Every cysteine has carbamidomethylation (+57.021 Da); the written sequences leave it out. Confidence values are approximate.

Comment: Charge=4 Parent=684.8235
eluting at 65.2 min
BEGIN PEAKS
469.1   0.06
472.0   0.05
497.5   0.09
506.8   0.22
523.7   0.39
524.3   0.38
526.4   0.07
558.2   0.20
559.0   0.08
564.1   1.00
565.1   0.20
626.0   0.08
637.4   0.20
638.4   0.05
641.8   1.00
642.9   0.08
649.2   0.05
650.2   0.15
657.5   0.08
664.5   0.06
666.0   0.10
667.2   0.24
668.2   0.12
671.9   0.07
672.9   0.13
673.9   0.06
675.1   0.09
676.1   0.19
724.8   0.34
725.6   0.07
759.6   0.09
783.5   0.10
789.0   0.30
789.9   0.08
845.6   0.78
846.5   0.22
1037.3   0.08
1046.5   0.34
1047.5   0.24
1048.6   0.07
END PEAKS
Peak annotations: nothing assigned
Top candidate: none found

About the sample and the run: Proteolytic enzyme: trypsin. MS/MS fragmentation: CID. Fragment masses are of low resolution, good to about 0.5 m/z.